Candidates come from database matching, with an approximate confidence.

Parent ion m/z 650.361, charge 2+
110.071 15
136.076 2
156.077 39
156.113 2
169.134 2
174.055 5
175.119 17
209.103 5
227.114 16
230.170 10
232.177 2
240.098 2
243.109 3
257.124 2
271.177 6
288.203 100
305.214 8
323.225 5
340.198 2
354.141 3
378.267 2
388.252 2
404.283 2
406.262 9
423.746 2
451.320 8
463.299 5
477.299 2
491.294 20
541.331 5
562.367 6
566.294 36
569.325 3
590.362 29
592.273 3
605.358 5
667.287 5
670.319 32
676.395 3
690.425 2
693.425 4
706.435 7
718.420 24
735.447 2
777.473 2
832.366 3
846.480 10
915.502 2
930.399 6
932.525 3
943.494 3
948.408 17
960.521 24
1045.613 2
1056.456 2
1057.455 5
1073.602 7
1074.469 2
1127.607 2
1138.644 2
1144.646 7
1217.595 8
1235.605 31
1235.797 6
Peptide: (tmtpro)-WVQQNIAH (99%)
PTMs: a TMTpro tag on the N-terminus; Calculated mass: 1298.7056 Da; Intensity explained: 38%; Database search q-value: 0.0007; Cleavage: one end was not made by the enzyme
Interpreted peaks: 156.077: y1, 590.362: b2, 960.521: b5, 718.420: b3, 491.294: b1, 227.114: y2, 110.071: H immonium, 846.480: b4, 305.214: whole tag, 1073.602: b6, 1144.646: b7, 562.367: a2, 209.103: y2-H2O, 463.299: a1, 932.525: a5, 943.494: b5-NH3, 1045.613: a6, 690.425: a3, 340.198: y3, 1127.607: b7-NH3

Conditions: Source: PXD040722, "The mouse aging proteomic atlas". The specimen is from Mus musculus. Proteomic atlas of aging across eight mouse tissues (aorta, brain, heart, kidney, liver, lung, gastrocnemius muscle, abdominal skin) from male mice aged 6, 15, 24 and 30 months, with 4 biological replicates per age. Whole-tissue lysates and, for five tissues, a low-soluble protein-enriched fraction were analysed with TMT16plex labelling, so each multiplexed run combines all ages. Sample conditions: strain: C57BL/6J; genotype: wild type; mixed in run: ages 6, 15, 24 and 30 months. Peptides were produced with trypsin as the protease. Spectrometer: Orbitrap Fusion Lumos.